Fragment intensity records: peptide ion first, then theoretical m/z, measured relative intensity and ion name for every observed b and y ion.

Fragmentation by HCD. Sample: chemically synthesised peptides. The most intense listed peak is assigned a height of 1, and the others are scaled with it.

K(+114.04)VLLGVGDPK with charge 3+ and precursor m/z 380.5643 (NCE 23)
147.113 ... 0.040 [y1+]
228.152 ... 0.030 [b3++]
244.166 ... 0.970 [y2+]
258.145 ... 0.020 [y5++]
284.694 ... 0.020 [b4++]
286.656 ... 0.020 [y6++]
313.205 ... 0.020 [b5++]
342.214 ... 0.260 [b2+]
343.198 ... 0.070 [y7++]
399.740 ... 0.010 [y8++]
416.214 ... 0.390 [y4+]
455.298 ... 0.820 [b3+]
515.282 ... 0.150 [y5+]
568.382 ... 0.100 [b4+]
572.304 ... 1.000 [y6+]
625.403 ... 0.440 [b5+]
685.388 ... 0.310 [y7+]
724.472 ... 0.020 [b6+]
781.493 ... 0.020 [b7+]
798.472 ... 0.020 [y8+]

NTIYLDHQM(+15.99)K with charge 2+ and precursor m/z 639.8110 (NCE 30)
147.113 ... 0.090 [y1+]
216.098 ... 0.710 [b2+]
294.148 ... 0.110 [y2+]
329.182 ... 0.390 [b3+]
394.192 ... 0.020 [y6++]
422.207 ... 0.100 [y3+]
475.724 ... 0.150 [y7++]
492.245 ... 0.120 [b4+]
532.266 ... 0.270 [y8++]
559.266 ... 0.250 [y4+]
582.790 ... 0.150 [y9++]
674.293 ... 0.280 [y5+]
787.377 ... 0.360 [y6+]
857.415 ... 0.030 [b7+]
950.440 ... 1.000 [y7+]
985.474 ... 0.030 [b8+]
1063.524 ... 0.360 [y8+]

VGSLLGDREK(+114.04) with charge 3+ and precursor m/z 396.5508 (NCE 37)
157.097 ... 0.240 [b2+]
244.129 ... 0.110 [b3+]
261.156 ... 0.050 [y1+]
331.167 ... 0.040 [y4++]
546.299 ... 0.210 [y3+]
661.326 ... 1.000 [y4+]
718.348 ... 0.970 [y5+]
831.432 ... 0.560 [y6+]
944.516 ... 0.050 [y7+]

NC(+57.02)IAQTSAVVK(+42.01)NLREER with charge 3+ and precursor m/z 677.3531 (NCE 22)
275.081 ... 0.270 [b2+]
388.165 ... 0.150 [b3+]
459.202 ... 0.050 [b4+]
587.261 ... 0.010 [b5+]
628.359 ... 0.020 [y10++]
671.875 ... 0.100 [y11++]
688.308 ... 0.010 [b6+]
722.399 ... 0.190 [y12++]
786.429 ... 0.290 [y13++]
821.947 ... 1.000 [y14++]
878.489 ... 0.760 [y15++]

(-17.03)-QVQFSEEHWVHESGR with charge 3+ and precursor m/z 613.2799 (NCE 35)
175.119 ... 0.250 [y1+]
211.108 ... 0.420 [b2+]
293.141 ... 0.170 [y5++]
319.172 ... 0.270 [y3+]
339.166 ... 0.890 [b3+]
435.714 ... 0.120 [y7++]
448.215 ... 0.470 [y4+]
486.235 ... 0.070 [b4+]
504.244 ... 0.480 [y8++]
568.765 ... 0.240 [y9++]
585.274 ... 0.980 [y5+]
633.286 ... 0.170 [y10++]
676.803 ... 1.000 [y11++]
684.342 ... 0.870 [y6+]
750.337 ... 0.470 [y12++]
870.422 ... 0.680 [y7+]
1007.481 ... 0.870 [y8+]
1154.490 ... 0.060 [b9+]